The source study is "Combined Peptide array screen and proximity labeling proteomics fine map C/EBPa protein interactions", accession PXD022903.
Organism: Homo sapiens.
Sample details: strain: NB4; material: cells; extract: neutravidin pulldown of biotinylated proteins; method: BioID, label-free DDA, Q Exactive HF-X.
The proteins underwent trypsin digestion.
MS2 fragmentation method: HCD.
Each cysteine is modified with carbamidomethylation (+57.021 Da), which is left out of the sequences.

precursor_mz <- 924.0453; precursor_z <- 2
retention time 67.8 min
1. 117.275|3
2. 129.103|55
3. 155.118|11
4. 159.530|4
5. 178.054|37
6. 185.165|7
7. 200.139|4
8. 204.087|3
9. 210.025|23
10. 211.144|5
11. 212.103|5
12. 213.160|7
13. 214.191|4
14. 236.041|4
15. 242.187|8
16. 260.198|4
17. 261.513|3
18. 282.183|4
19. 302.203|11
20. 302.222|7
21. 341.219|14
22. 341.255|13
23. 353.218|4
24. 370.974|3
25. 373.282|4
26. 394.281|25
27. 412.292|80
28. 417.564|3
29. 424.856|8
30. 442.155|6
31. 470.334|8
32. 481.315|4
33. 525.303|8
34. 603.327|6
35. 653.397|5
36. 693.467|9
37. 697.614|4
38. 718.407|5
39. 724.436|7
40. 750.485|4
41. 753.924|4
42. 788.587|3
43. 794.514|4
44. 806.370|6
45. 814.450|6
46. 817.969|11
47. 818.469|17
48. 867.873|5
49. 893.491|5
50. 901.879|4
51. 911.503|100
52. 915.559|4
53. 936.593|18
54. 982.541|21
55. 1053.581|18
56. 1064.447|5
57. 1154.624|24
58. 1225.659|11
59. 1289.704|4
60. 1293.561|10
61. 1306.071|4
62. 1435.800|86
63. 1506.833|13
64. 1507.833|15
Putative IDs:
#1 VLKAPLATAAPPCSPLLK | 0.99
Mods: only the fixed ones
Molecular formula: C85H147N21O22S
Monoisotopic mass: 1846.0750 Da
Intensity explained: 73%
Cleavages seen: 12 of 17
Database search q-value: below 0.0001
Protein's organism: Homo sapiens
Measured neutral mass: 1846.076 Da
Order not fixed by the main ion series: V1-L2, P5-L6, P12-S14, L17-K18
Interpreted peaks: {"129.103": "y1-H2O", "185.165": "a2", "200.139": "internal KA", "211.144": "internal PL", "213.160": "b2", "242.187": "y2-H2O", "260.198": "y2", "282.183": "internal APL", "341.255": "b3", "353.218": "internal APLA", "373.282": "y3", "394.281": "b4-H2O", "412.292": "b4", "470.334": "y4", "525.303": "internal PLATAA", "693.467": "b7", "718.407": "y14++", "753.924": "y15++", "794.514": "b8", "814.450": "y7", "817.969": "y16++", "818.469": "y16++ isotope", "893.491": "y8-H2O", "911.503": "y8", "936.593": "b10", "982.541": "y9", "1053.581": "y10", "1154.624": "y11", "1225.659": "y12", "1435.800": "y14", "1506.833": "y15", "1507.833": "y15 isotope"}